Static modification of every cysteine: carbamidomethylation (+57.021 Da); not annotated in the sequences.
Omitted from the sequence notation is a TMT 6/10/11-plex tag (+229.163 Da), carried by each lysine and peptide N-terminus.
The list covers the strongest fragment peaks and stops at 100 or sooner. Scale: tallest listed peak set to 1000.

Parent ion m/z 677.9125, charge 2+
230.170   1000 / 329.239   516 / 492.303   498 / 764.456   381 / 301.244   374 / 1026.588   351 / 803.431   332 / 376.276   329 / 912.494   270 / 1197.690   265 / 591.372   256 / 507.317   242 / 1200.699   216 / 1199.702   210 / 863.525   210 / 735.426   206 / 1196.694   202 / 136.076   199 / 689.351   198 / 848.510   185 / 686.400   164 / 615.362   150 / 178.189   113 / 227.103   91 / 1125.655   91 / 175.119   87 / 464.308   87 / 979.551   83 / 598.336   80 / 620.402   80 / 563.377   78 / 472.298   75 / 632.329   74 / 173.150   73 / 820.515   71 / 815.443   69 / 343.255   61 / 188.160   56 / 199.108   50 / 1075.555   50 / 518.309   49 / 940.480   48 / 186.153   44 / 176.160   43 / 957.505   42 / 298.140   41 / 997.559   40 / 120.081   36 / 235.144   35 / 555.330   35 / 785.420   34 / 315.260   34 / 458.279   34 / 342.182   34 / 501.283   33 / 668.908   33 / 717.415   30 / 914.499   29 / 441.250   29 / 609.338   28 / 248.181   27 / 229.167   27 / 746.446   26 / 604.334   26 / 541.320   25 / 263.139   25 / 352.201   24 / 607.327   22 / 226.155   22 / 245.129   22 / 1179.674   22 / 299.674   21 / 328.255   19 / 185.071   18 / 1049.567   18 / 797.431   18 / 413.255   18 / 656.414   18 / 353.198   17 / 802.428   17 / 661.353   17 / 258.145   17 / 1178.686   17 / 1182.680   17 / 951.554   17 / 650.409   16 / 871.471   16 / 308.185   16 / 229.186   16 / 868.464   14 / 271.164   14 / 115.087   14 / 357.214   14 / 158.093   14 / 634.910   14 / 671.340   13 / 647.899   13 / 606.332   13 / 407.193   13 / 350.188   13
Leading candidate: VYVSGLMK (prob. 0.99)
Elemental formula: C57[13C]8H109N11[15N]2O15S
Monoisotopic mass: 1353.8096 Da
Intensity explained: 56%
Bonds covered: 6 of 7
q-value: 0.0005
From protein: Adipocyte plasma membrane-associated protein (APMAP, Q9HDC9)
Taxon: Homo sapiens
Order taken from the database: S4-G5
Fragment annotation:
imm. Y: 136.076
intact tag: 230.170
YV-CO internal: 235.144
SGL internal: 258.145
YV internal: 263.139
a1: 301.244
b1: 329.239
VSGL internal: 357.214
y1: 376.276
YVSG internal: 407.193
a2: 464.308
b2: 492.303
y2: 507.317
a3: 563.377
b3: 591.372
y3: 620.402
precursor-H2O++: 668.908
b5-H2O: 717.415
b5: 735.426
y5-H2O: 746.446
y5: 764.456
a6: 820.515
b6: 848.510
y6: 863.525
a7: 951.554
b7: 979.551
y7: 1026.588

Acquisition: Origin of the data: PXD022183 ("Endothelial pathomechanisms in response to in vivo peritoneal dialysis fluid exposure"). Sample: Homo sapiens. Peptides were produced with trypsin as the protease. For these measurements the instrument was Q Exactive and fragmentation was done by HCD.